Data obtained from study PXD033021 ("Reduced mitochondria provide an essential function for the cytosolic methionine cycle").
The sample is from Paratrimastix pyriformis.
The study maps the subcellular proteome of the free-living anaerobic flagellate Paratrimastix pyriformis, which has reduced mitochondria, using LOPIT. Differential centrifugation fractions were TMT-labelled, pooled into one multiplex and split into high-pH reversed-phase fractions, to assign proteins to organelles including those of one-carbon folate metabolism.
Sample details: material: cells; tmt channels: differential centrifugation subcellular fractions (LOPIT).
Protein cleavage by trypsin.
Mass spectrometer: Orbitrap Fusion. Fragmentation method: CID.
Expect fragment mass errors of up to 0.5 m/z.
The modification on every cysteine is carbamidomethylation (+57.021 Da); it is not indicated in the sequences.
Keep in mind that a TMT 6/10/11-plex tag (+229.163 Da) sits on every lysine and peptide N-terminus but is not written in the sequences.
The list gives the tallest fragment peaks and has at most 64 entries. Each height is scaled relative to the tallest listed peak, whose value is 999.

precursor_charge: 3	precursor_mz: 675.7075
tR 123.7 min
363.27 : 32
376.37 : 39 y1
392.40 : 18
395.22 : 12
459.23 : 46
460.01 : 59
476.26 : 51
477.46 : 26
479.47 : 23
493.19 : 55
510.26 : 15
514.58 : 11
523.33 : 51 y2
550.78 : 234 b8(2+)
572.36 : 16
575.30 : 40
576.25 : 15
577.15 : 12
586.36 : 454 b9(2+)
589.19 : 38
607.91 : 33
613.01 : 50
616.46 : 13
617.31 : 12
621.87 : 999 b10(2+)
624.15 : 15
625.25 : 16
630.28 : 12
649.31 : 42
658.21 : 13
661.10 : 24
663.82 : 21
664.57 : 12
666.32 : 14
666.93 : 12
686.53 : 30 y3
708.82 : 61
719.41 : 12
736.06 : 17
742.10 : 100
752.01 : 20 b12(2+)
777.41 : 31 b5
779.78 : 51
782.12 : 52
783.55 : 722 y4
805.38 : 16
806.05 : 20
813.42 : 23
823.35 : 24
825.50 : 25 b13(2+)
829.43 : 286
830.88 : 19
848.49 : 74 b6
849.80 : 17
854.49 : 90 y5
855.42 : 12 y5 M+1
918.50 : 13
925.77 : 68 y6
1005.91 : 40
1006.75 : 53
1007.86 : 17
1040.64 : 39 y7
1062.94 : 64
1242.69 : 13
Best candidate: VVAMFAHDAAPYFK (99%)
Modified residues: only the fixed ones | Error: +2.3 ppm | Cleavages seen: 9 of 13 | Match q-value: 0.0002 | Measured neutral mass: 2024.101 Da